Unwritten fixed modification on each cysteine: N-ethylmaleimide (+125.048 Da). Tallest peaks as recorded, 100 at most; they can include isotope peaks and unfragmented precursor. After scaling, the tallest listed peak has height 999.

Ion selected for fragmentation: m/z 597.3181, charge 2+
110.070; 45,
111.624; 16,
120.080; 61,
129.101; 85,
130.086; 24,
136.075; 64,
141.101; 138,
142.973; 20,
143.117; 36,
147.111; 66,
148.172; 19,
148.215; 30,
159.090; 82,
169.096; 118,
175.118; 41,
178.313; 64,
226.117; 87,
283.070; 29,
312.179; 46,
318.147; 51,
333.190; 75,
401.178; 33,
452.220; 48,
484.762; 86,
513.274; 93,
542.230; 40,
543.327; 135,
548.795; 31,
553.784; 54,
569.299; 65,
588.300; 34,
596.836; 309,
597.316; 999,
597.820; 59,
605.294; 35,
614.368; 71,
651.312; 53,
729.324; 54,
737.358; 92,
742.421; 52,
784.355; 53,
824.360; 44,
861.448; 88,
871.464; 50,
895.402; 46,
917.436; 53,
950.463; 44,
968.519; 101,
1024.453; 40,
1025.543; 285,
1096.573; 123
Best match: PAGPEQAPLWK 0.99
Modifications: none
Explained intensity: 67%
Order not shown by the fragments: P8-L9
Annotated peaks:
- 147.111: y1+ +K
- 333.190: y2+ +W
- 543.327: y4+ +PL
- 614.368: y5+ +A
- 742.421: y6+ +Q
- 871.464: y7+ +E
- 968.519: y8+ +P
- 484.762: y8++
- 1025.543: y9+ +G
- 513.274: y9++
- 1096.573: y10+ +A
- 548.795: y10++
- 169.096: b2+ +PA
- 226.117: b3+ +G
- 452.220: b5+ +PE
- 651.312: b7+ +QA
- 861.448: b9+ +PL
- 129.101: y1-H2O+
- 130.086: y1-NH3+
- 141.101: a2+
- 588.300: prec-H2O++
- 597.316: prec++
- 159.090: immonium W
- 597.820: prec++ iso1

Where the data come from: Species listed for the study: Yarrowia lipolytica and Rhodotorula toruloides. Protease: trypsin. The data were collected using HCD fragmentation.